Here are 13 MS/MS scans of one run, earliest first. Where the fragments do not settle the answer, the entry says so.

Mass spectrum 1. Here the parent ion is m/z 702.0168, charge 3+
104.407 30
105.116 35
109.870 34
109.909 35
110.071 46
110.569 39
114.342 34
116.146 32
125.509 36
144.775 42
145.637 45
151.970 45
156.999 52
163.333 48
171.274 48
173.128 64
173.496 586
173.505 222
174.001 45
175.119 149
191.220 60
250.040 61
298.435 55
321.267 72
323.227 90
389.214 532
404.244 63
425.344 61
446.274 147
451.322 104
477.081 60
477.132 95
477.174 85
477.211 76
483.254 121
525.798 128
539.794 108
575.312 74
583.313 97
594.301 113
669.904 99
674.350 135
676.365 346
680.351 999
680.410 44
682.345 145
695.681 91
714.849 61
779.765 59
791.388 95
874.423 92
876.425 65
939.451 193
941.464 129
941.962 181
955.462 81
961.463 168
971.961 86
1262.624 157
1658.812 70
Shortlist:
1. [+304.2071]-RGSGDTSISM[+15.9949]DTEASIR at M+1 (prob. 99%)
Share of listed intensity explained: 43%
Ions assigned: 175.119 = y1, 389.214 = b5^2+, 446.274 = y4, 483.254 = b7^2+, 539.794 = b8^2+, 575.312 = y5, 583.313 = b9^2+, 676.365 = y6, 680.351 = parent-CH4SO^3+, 695.681 = parent-H2O^3+, 791.388 = y7, 961.463 = y9-CH4SO, 1262.624 = y12-CH4SO

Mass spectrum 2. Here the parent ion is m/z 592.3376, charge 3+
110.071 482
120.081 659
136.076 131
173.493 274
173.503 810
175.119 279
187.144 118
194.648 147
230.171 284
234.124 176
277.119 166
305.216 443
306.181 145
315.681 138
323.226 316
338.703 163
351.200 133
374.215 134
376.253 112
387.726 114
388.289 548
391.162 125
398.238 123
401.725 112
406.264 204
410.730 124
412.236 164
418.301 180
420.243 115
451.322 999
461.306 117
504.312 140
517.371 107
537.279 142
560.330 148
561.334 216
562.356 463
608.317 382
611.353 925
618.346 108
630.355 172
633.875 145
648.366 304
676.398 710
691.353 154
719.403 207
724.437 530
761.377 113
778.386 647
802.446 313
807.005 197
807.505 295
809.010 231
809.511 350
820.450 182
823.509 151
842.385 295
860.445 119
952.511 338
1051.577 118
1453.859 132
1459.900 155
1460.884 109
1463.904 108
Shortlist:
1. K[+304.2071]ENFEVLC[+57.0215]K[+304.2071] (prob. 95%)
Precursor mass error: -2.0 ppm | Share of listed intensity explained: 35%
Ions assigned: 120.081 = imm. F, 305.216 = cleaved tag, 306.181 = y2^2+, 338.703 = b3^2+, 391.162 = internal ENF, 412.236 = b4^2+, 451.322 = y1, 562.356 = b2, 611.353 = y2, 676.398 = b3, 724.437 = y3, 823.509 = y4, 952.511 = b5, 1051.577 = b6

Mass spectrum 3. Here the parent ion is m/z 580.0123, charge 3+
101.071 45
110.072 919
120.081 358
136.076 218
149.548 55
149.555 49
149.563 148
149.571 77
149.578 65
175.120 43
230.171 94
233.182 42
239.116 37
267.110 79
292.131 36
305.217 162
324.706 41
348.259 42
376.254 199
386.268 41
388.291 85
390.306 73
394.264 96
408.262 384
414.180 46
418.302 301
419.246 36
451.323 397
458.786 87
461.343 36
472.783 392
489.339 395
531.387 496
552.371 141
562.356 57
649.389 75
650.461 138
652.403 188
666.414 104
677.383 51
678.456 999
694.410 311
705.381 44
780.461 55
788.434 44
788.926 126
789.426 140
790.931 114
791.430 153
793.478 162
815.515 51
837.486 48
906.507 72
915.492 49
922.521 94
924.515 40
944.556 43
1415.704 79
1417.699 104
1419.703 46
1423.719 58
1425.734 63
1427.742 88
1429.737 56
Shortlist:
1. [+304.2071]-ILFHEVNEK[+304.2071] at M+1 (prob. 99%)
Share of listed intensity explained: 59%
Ions assigned: 110.072 = imm. H, 120.081 = imm. F, 239.116 = internal HE-CO, 267.110 = internal HE, 305.217 = cleaved tag, 390.306 = a1, 408.262 = b4^2+, 414.180 = internal FHE, 418.302 = b1, 451.323 = y1, 472.783 = b5^2+, 531.387 = b2, 562.356 = y2-H2O, 650.461 = a3, 677.383 = y3-NH3, 678.456 = b3, 694.410 = y3, 793.478 = y4, 815.515 = b4, 922.521 = y5, 944.556 = b5

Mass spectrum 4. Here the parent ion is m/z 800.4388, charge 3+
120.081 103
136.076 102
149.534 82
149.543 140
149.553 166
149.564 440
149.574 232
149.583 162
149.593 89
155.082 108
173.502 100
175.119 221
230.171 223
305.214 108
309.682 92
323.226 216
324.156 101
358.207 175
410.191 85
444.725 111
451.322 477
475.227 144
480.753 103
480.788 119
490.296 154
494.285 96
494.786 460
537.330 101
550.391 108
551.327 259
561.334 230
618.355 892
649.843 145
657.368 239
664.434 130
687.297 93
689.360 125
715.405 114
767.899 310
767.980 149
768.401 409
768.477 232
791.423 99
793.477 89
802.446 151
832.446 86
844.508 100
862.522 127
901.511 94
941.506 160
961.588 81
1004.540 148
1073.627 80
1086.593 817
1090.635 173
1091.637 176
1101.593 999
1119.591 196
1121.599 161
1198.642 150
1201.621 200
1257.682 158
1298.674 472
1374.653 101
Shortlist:
1. [+304.2071]-GQAGPPESLGVPTAQETSVLR at M+1 (prob. 99%)
Share of listed intensity explained: 26%
Ions assigned: 175.119 = y1, 305.214 = cleaved tag, 324.156 = internal PPE, 490.296 = b2, 561.334 = b3, 618.355 = b4, 715.405 = b5, 941.506 = b7, 1004.540 = y9, 1101.593 = y10, 1198.642 = b10, 1257.682 = y12

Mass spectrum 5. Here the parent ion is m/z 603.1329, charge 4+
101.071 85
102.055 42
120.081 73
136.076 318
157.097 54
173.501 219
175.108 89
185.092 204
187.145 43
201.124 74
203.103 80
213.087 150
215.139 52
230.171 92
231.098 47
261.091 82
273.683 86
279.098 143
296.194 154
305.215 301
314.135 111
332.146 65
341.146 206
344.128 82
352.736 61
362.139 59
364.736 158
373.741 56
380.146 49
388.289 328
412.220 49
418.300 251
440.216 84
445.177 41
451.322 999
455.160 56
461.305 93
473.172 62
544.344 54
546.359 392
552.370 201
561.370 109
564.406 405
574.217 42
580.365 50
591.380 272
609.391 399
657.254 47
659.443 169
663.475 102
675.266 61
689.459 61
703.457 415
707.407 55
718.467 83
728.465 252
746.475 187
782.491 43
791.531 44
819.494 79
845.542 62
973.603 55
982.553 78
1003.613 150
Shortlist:
1. [+304.2071]-LQLSVQK[+304.2071]PDQVIK[+304.2071] at M+1 (prob. 99%)
Share of listed intensity explained: 47%
Ions assigned: 101.071 = imm. Q, 305.215 = cleaved tag, 341.146 = internal PDQ, 418.300 = b1, 440.216 = internal PDQV, 451.322 = y1, 546.359 = b2, 564.406 = y2, 659.443 = b3, 663.475 = y3, 703.457 = b7^2+, 718.467 = y7^2+, 728.465 = b4-H2O, 746.475 = b4, 782.491 = y8^2+, 791.531 = y4, 845.542 = b5, 973.603 = b6, 1003.613 = y6

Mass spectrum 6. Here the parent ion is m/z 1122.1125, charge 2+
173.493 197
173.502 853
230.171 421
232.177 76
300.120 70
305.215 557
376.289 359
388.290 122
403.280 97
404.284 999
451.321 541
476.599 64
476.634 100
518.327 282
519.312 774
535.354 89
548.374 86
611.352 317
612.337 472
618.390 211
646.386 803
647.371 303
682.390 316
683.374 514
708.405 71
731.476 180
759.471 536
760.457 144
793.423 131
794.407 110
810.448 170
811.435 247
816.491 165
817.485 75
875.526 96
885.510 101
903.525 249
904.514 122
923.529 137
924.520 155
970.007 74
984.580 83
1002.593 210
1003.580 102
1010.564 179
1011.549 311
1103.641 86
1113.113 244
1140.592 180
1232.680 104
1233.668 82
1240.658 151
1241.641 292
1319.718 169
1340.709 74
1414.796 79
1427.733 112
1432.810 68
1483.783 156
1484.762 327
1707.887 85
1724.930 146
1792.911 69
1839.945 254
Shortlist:
1. [+304.2071]-VNQIGSVTESLQ[+0.9840]AC[+57.0215]K[+304.2071] (prob. 45%)
2. [+304.2071]-VNQIGSVTESIQ[+0.9840]AC[+57.0215]K[+304.2071] (prob. 45%)
I/L variants: identical fragment masses.
Ions assigned, taking the likeliest candidate: 305.215 = cleaved tag, 376.289 = a1, 404.284 = b1, 451.321 = y1, 518.327 = b2, 611.352 = y2, 618.390 = a3, 646.386 = b3, 682.390 = y3, 731.476 = a4, 759.471 = b4, 793.423 = y4-H2O, 794.407 = y4-NH3, 811.435 = y4, 816.491 = b5, 875.526 = a6, 885.510 = b6-H2O, 903.525 = b6, 924.520 = y5, 984.580 = b7-H2O, 1002.593 = b7, 1011.549 = y6, 1103.641 = b8, 1113.113 = parent-H2O^2+, 1140.592 = y7, 1232.680 = b9, 1241.641 = y8, 1319.718 = b10, 1340.709 = y9, 1414.796 = b11-H2O, 1427.733 = y10, 1432.810 = b11, 1484.762 = y11, 1707.887 = y13-H2O, 1792.911 = b14, 1839.945 = y14

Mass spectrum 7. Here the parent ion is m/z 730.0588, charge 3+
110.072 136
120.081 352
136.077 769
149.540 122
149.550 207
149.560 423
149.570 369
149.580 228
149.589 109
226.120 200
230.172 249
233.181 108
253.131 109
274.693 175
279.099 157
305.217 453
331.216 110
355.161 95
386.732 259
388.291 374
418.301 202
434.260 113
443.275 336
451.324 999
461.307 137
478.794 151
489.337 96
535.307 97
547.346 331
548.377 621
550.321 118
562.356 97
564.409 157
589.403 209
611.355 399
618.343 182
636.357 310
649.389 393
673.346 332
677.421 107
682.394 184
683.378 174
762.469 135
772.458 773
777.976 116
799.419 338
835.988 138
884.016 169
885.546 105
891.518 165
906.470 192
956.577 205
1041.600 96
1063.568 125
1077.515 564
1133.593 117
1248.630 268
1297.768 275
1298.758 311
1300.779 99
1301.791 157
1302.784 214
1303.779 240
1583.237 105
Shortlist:
1. [+304.2071]-TGSVLEN[+0.9840]GVSDFEPK[+304.2071] (prob. 90%)
Precursor mass error: -0.5 ppm | Share of listed intensity explained: 23%
Ions assigned: 120.081 = imm. F, 274.693 = y2^2+, 305.217 = cleaved tag, 451.324 = y1, 548.377 = y2, 550.321 = b3, 649.389 = b4, 677.421 = y3, 762.469 = b5, 891.518 = b6, 1063.568 = b8

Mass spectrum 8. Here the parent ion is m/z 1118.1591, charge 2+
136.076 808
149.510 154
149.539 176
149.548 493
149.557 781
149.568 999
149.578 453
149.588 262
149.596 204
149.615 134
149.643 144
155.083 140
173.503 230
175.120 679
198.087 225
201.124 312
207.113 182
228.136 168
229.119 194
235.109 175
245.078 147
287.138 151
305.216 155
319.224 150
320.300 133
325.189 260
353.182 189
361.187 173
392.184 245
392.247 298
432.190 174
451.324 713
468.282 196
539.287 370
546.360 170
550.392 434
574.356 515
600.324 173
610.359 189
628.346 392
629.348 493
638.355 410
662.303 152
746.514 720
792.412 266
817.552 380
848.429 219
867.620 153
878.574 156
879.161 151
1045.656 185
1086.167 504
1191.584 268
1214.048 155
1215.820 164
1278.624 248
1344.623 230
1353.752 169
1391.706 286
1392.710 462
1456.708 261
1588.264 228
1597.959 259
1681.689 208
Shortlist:
1. [+304.2071]-SM[+15.9949]VPVQVQLDAPVVK[+304.2071] at M+1 (prob. 95%)
Share of listed intensity explained: 23%
Ions assigned: 305.216 = cleaved tag, 392.247 = b1, 451.324 = y1, 539.287 = b2, 550.392 = y2, 574.356 = b3-CH4SO, 610.359 = a3, 638.355 = b3, 746.514 = y4, 817.552 = y5, 1045.656 = y7

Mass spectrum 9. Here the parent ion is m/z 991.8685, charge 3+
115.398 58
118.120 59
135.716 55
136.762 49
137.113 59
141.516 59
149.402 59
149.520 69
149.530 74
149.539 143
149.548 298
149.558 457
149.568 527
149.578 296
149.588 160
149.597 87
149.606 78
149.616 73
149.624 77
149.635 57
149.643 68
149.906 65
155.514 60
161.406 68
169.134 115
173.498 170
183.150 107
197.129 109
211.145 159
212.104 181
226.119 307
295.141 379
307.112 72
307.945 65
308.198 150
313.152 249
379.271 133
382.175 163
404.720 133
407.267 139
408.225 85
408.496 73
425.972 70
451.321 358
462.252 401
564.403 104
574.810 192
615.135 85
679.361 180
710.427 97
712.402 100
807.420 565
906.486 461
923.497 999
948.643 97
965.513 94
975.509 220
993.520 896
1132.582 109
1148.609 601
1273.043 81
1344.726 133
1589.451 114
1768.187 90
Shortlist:
1. [+304.2071]-SESAQVSPN[+0.9840]TIPLPVPQPNTC[+57.0215]K[+304.2071] (prob. 45%)
2. [+304.2071]-SESAQVSPNTIPLPVPQPNTC[+57.0215]K[+304.2071] at M+1 (prob. 45%)
Either deamidation, or the instrument picked a heavier isotope.
Ions assigned, taking the likeliest candidate: 169.134 = internal PV-CO, 183.150 = internal IP-CO, 197.129 = internal PV, 211.145 = internal IP, 212.104 = internal PN, 226.119 = internal PQ, 295.141 = internal PNT-H2O, 308.198 = internal PLP, 313.152 = internal PNT, 404.720 = y4-H2O^2+, 407.267 = internal PLPV, 451.321 = y1, 462.252 = y5^2+, 574.810 = y7^2+, 679.361 = b4, 712.402 = y3, 807.420 = b5, 906.486 = b6, 923.497 = y5, 975.509 = b7-H2O, 993.520 = b7, 1148.609 = y7, 1344.726 = y9

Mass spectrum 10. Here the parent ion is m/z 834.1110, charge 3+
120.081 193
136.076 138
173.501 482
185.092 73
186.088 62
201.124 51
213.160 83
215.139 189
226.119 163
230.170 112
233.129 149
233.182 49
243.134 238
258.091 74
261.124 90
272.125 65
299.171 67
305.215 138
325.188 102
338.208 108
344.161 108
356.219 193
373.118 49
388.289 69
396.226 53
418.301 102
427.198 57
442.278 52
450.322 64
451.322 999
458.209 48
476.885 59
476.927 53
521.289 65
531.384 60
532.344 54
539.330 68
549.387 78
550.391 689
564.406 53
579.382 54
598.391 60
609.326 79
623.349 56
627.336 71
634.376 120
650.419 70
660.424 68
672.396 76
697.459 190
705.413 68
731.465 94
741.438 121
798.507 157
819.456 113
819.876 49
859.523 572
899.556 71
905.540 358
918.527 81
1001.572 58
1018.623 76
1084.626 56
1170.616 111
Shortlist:
1. EILVGDVGQTVDDPYTTFVK[+304.2071] (prob. 90%)
Precursor mass error: +1.7 ppm | Share of listed intensity explained: 42%
Ions assigned: 120.081 = imm. F, 136.076 = imm. Y, 215.139 = a2, 243.134 = b2, 272.125 = internal VGD, 305.215 = cleaved tag, 338.208 = b3-H2O, 356.219 = b3, 451.322 = y1, 550.391 = y2, 609.326 = b6-H2O, 627.336 = b6, 697.459 = y3, 798.507 = y4, 899.556 = y5

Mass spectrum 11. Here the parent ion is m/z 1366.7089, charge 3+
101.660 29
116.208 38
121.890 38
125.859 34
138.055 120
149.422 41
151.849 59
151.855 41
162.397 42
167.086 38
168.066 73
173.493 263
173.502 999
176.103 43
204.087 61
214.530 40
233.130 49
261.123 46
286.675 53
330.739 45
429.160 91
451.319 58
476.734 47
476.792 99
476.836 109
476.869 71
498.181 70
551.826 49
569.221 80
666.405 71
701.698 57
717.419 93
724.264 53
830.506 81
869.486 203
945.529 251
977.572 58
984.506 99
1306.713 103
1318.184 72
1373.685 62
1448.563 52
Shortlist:
1. [+304.2071]-GIQNIDPESDPYVTPGSVLGGTTTSPIVDTDHQLLR at M+1 (prob. 60%)
2. anything else (prob. 40%)
Ions assigned: 666.405 = y5, 717.419 = b4, 830.506 = b5, 945.529 = b6, 1306.713 = y11, 1373.685 = b10

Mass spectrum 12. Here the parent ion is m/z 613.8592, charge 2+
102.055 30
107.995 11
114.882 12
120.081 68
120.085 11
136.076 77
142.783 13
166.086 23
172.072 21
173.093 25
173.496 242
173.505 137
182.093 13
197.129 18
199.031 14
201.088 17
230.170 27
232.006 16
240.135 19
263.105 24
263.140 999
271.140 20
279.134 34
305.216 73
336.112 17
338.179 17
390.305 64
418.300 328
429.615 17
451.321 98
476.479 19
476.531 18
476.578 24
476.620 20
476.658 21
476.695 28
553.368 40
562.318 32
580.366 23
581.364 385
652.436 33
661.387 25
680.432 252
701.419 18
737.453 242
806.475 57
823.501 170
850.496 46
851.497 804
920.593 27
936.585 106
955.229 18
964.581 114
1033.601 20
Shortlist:
1. [+304.2071]-LYVGNIPF (prob. 99%)
Precursor mass error: +0.6 ppm | Share of listed intensity explained: 76%
Ions assigned: 120.081 = imm. F, 136.076 = imm. Y, 166.086 = y1, 172.072 = internal GN, 263.140 = y2, 271.140 = internal VGN, 305.216 = cleaved tag, 390.305 = a1, 418.300 = b1, 553.368 = a2, 581.364 = b2, 652.436 = a3, 680.432 = b3, 737.453 = b4, 823.501 = a5, 851.497 = b5, 936.585 = a6, 964.581 = b6

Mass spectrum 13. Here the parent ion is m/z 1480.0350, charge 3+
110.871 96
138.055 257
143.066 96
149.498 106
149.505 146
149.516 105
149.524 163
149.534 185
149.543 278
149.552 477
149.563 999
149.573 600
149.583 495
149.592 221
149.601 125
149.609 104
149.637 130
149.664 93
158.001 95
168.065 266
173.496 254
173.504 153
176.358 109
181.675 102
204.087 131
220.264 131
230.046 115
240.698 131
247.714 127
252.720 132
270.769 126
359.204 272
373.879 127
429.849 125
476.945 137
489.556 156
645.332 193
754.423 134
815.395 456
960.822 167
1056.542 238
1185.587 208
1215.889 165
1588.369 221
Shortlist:
1. [+304.2071]-MYTDIQEPMLNAAQEQFGGNPFASLVSSSSSAEGTQPSR at M+1 (prob. 45%)
2. [+304.2071]-MYTDIQEPMLN[+0.9840]AAQEQFGGNPFASLVSSSSSAEGTQPSR (prob. 5%)
3. [+304.2071]-MYTDIQEPMLNAAQEQFGGN[+0.9840]PFASLVSSSSSAEGTQPSR (prob. 5%)
4. anything else (prob. 45%)
Either deamidation, or the instrument picked a heavier isotope.
Ions assigned, taking the likeliest candidate: 359.204 = y3, 645.332 = y6, 815.395 = b4, 1056.542 = b6, 1185.587 = b7

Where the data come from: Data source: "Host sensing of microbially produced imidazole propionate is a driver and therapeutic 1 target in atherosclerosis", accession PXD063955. Source species: Mus musculus. Protein cleavage by trypsin. How were the spectra acquired? On Orbitrap Fusion, using HCD.